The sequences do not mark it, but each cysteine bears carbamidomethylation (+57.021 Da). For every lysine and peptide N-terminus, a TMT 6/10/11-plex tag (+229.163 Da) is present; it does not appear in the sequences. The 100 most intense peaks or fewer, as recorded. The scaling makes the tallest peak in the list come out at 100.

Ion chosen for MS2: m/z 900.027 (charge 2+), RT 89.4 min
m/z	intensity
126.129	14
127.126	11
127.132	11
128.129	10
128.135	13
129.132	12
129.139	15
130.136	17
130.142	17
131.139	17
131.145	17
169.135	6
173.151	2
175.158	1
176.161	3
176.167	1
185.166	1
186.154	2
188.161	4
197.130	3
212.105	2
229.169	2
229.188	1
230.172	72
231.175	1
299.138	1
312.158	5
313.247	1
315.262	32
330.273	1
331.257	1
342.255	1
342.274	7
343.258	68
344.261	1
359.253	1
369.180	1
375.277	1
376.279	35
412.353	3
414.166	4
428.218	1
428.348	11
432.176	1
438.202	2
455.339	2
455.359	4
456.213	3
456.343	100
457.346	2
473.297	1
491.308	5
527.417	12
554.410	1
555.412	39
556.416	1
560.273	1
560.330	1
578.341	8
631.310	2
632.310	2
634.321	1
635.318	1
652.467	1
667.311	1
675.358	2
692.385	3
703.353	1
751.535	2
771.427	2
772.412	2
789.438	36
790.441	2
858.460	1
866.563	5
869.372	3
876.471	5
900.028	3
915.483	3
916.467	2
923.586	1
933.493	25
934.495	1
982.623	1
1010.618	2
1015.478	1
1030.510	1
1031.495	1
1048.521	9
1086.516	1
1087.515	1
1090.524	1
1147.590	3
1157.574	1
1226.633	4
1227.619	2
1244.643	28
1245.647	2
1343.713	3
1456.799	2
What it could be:
#1 ILVPVDGSPNSDK - secure, 99%
Bond coverage: 12 of 12
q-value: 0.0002
Organism: Desulfitobacterium hafniense
Order taken from the database: none
Peak assignments: 456.343 [b2], 230.172 [whole tag], 343.258 [b1], 555.412 [b3], 789.438 [y5], 376.279 [y1], 315.262 [a1], 1244.643 [y10], 933.493 [y7], 130.142 [reporter], 131.145 [reporter], 130.136 [reporter], 131.139 [reporter], 129.139 [reporter], 126.129 [reporter], 128.135 [reporter], 129.132 [reporter], 527.417 [a3], 428.348 [a2], 127.132 [reporter], 127.126 [reporter], 128.129 [reporter], 1048.521 [y8], 578.341 [y3], 169.135 [int VP-CO], 876.471 [y6], 491.308 [y2], 866.563 [b6], 312.158 [int PVD], 1226.633 [y10-H2O], 414.166 [int PNSD], 456.213 [int PVDGS], 900.028 [p++], 1147.590 [y9], 692.385 [y4], 1343.713 [y11], 915.483 [y7-H2O], 197.130 [int VP], 457.346 [b2 isotope], 1227.619 [y10-NH3], 212.105 [int PN], 1245.647 [y10 isotope], 772.412 [y5-NH3], 1456.799 [y12], 916.467 [y7-NH3], 771.427 [y5-H2O], 790.441 [y5 isotope], 751.535 [b5], 1010.618 [b8], 675.358 [y4-NH3], 369.180 [int PVDG], 344.261 [b1 isotope], 934.495 [y7 isotope], 299.138 [int SPN], 556.416 [b3 isotope], 1031.495 [y8-NH3], 1030.510 [y8-H2O], 982.623 [a8], 359.253 [y1-NH3], 923.586 [b7], 473.297 [y2-H2O], 231.175 [whole tag isotope], 858.460 [y6-H2O], 652.467 [b4], 560.330 [y3-H2O]

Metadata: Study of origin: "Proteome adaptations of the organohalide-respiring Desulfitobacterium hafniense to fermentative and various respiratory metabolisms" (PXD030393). The analysed material came from Desulfitobacterium hafniense DCB-2. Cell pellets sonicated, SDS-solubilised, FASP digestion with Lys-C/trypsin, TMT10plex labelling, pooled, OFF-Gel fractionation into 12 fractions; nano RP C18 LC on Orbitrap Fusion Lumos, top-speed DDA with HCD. Digestion was done with trypsin. Spectra from Orbitrap Fusion Lumos, fragmentation method HCD.